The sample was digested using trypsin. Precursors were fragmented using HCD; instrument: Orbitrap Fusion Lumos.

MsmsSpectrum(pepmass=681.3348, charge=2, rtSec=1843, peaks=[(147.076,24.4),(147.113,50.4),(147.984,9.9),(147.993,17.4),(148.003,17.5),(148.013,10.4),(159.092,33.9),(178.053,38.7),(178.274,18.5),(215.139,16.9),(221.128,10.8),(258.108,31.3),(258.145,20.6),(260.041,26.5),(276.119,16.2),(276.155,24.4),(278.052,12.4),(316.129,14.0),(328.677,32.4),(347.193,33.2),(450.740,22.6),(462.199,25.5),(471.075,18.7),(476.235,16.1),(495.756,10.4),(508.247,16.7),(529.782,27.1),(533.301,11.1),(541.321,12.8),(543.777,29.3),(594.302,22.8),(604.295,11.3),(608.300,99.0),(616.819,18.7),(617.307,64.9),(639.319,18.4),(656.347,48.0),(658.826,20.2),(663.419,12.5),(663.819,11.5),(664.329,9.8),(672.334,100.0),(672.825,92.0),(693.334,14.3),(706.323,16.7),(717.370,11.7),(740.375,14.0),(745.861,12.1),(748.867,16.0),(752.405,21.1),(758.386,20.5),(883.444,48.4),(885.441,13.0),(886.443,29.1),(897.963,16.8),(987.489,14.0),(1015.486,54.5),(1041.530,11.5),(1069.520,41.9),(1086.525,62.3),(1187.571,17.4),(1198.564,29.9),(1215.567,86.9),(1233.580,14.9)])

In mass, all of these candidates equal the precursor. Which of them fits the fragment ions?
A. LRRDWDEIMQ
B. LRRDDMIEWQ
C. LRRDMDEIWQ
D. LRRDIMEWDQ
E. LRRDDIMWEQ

Final answer: E, LRRDDIMWEQ. Match counts for b and y ions: 3 for A, 8 for B, 3 for C, 3 for D and 10 for E.

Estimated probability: 98%
Peak identities: 672.334 -> precursor-18^2, 608.300 -> b9^2, 672.825 -> precursor-17^2, 883.444 -> b7-17, 656.347 -> b5, 1069.520 -> b8-17, 159.092 -> immonium W, 328.677 -> b5^2, 258.108 -> y2-18, 1198.564 -> b9-17, 543.777 -> b8^2, 462.199 -> y3, 147.076 -> y1, 450.740 -> b7^2, 752.405 -> b6-17, 639.319 -> b5-17, 706.323 -> y5, 276.119 -> y2, 316.129 -> int WE, 541.321 -> b4